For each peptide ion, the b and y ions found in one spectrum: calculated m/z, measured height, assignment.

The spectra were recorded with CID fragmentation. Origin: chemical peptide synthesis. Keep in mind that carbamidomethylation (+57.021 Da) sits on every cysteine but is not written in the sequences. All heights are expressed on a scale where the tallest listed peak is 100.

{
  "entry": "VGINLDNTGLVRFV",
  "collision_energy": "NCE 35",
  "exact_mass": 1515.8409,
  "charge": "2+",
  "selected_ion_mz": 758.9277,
  "peak_mz": [265.1547, 270.1812, 384.2242, 421.2558, 453.2638, 497.3082, 510.7773, 520.3242, 567.3193, 612.3351, 624.3408, 626.8541, 633.4083, 680.8828, 690.4297, 700.3882, 709.3936, 726.3781, 791.4774, 827.4258, 884.4472, 905.5203, 997.5313, 1020.5472, 1096.5997, 1133.6313, 1247.6743, 1252.7008],
  "RelativeIntensity": [9.0, 2.0, 11.0, 90.0, 5.0, 14.0, 1.0, 51.0, 5.0, 20.0, 22.0, 87.0, 17.0, 19.0, 38.0, 100.0, 21.0, 8.0, 22.0, 8.0, 6.0, 37.0, 20.0, 61.0, 44.0, 23.0, 21.0, 15.0],
  "assignment": ["y2", "b3", "b4", "y3", "y8(2+)", "b5", "y9(2+)", "y4", "y10(2+)", "b6", "y11(2+)", "b12(2+)", "y5", "y12(2+)", "y6", "b13(2+)", "y13(2+)", "b7", "y7", "b8", "b9", "y8", "b10", "y9", "b11", "y10", "y11", "b12"]
}

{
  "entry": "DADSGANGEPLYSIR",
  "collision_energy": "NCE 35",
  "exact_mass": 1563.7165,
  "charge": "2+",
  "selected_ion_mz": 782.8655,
  "peak_mz": [288.2030, 302.0983, 375.2350, 389.1303, 446.1518, 517.1889, 538.2984, 631.2318, 632.3200, 651.3824, 688.2533, 689.8335, 748.4352, 817.2958, 877.4778, 934.4993, 1027.4327, 1048.5422, 1119.5793, 1176.6007, 1190.4960, 1263.6328, 1277.5281, 1390.6121],
  "RelativeIntensity": [2.0, 1.0, 25.0, 3.0, 2.0, 9.0, 13.0, 9.0, 11.0, 1.0, 4.0, 8.0, 100.0, 30.0, 9.0, 27.0, 5.0, 24.0, 5.0, 7.0, 15.0, 2.0, 2.0, 3.0],
  "assignment": ["y2", "b3", "y3", "b4", "b5", "b6", "y4", "b7", "y12(2+)", "y5", "b8", "y13(2+)", "y6", "b9", "y7", "y8", "b11", "y9", "y10", "y11", "b12", "y12", "b13", "b14"]
}

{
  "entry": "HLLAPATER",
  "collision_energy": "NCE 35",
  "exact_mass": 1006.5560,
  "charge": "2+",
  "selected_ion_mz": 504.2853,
  "peak_mz": [175.1190, 251.1503, 364.2343, 435.2714, 476.2463, 573.2991, 644.3362, 757.4203, 833.4516, 870.5043],
  "RelativeIntensity": [1.0, 50.0, 9.0, 15.0, 1.0, 24.0, 33.0, 100.0, 2.0, 14.0],
  "assignment": ["y1", "b2", "b3", "b4", "y4", "y5", "y6", "y7", "b8", "y8"]
}

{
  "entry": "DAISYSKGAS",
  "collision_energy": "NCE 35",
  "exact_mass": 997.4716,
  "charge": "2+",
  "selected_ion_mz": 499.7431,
  "peak_mz": [187.0713, 300.1554, 362.2034, 383.1925, 387.1874, 406.7111, 411.7032, 442.2296, 447.2218, 449.2354, 550.2507, 612.2988, 637.2828, 699.3308, 765.3777, 812.4149, 822.3992, 893.4363],
  "RelativeIntensity": [9.0, 30.0, 6.0, 2.0, 13.0, 26.0, 4.0, 6.0, 9.0, 17.0, 5.0, 25.0, 5.0, 100.0, 3.0, 11.0, 8.0, 28.0],
  "assignment": ["b2", "b3", "y4", "b7(2+)", "b4", "y8(2+)", "b8(2+)", "y9(2+)", "b9(2+)", "y5", "b5", "y6", "b6", "y7", "b7", "y8", "b8", "b9"]
}

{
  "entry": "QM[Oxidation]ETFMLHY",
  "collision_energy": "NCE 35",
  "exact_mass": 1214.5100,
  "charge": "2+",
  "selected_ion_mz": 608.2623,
  "peak_mz": [182.0812, 276.1013, 319.1401, 432.2242, 470.7153, 506.1915, 517.7253, 544.2330, 563.2646, 710.3331, 784.3004, 811.3807, 897.3845, 940.4233, 1034.4434, 1087.4587],
  "RelativeIntensity": [2.0, 4.0, 33.0, 33.0, 47.0, 2.0, 37.0, 3.0, 100.0, 58.0, 2.0, 27.0, 5.0, 24.0, 1.0, 1.0],
  "assignment": ["y1", "b2", "y2", "y3", "y7(2+)", "b4", "b8(2+)", "y8(2+)", "y4", "y5", "b6", "y6", "b7", "y7", "b8", "y8"]
}

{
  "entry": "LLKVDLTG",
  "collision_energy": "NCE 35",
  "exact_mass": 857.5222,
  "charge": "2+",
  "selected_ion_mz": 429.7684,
  "peak_mz": [177.0870, 227.1754, 227.6730, 290.1711, 355.2704, 373.2263, 392.2524, 405.1980, 454.3388, 504.2664, 569.3657, 632.3614, 682.4498, 745.4454, 783.4974],
  "RelativeIntensity": [14.0, 33.0, 4.0, 3.0, 4.0, 1.0, 100.0, 2.0, 4.0, 6.0, 7.0, 100.0, 36.0, 9.0, 3.0],
  "assignment": ["y2", "b2", "b4(2+)", "y3", "b3", "y7(2+)", "b7(2+)", "y4", "b4", "y5", "b5", "y6", "b6", "y7", "b7"]
}

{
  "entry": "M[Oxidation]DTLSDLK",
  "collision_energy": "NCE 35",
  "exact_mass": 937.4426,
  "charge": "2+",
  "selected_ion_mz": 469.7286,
  "peak_mz": [147.1128, 260.1969, 263.0696, 338.6974, 364.1173, 375.2238, 462.2558, 477.2014, 564.2334, 575.3399, 676.3876, 679.2603, 791.4146, 792.3444],
  "RelativeIntensity": [7.0, 100.0, 52.0, 2.0, 20.0, 17.0, 54.0, 5.0, 4.0, 42.0, 58.0, 66.0, 15.0, 10.0],
  "assignment": ["y1", "y2", "b2", "y6(2+)", "b3", "y3", "y4", "b4", "b5", "y5", "y6", "b6", "y7", "b7"]
}